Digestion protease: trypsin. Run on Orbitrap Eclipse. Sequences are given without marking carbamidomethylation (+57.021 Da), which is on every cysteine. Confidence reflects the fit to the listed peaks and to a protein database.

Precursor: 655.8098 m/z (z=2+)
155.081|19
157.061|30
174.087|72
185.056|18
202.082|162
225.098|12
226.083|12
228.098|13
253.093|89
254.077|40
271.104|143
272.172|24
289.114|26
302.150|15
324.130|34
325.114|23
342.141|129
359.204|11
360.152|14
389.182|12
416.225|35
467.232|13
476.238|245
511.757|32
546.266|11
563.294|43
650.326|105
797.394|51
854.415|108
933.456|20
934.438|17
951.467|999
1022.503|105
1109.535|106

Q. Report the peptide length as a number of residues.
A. 13 amino acid residues.

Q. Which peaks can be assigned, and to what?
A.
m/z 272.172: y2 +PR
m/z 359.204: y3 +S
m/z 416.225: y4 +G
m/z 563.294: y5 +F
m/z 650.326: y6 +S
m/z 797.394: y7 +F
m/z 854.415: y8 +G
m/z 951.467: y9 +P
m/z 476.238: y9++
m/z 1022.503: y10 +A
m/z 511.757: y10++
m/z 1109.535: y11 +S
m/z 202.082: b2 +NS
m/z 289.114: b3 +S
m/z 360.152: b4 +A
m/z 546.266: y5-NH3
m/z 933.456: y9-H2O
m/z 934.438: y9-NH3
m/z 467.232: y9-H2O++
m/z 185.056: b2-NH3
m/z 271.104: b3-H2O
m/z 342.141: b4-H2O
m/z 174.087: a2
m/z 155.081: int. PG
m/z 302.150: int. PGF
m/z 389.182: int. PGFS

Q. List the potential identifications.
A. {"NSSAPGFSFGSPR": "99%"}

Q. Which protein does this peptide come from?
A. NAD(P)-binding domain-containing protein (KIW84_075688, A0A9D4ZZT6, Pisum sativum), residues 92 to 104.

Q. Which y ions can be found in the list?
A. y2, y3, y4, y5, y6, y7, y8, y9, y10 and y11.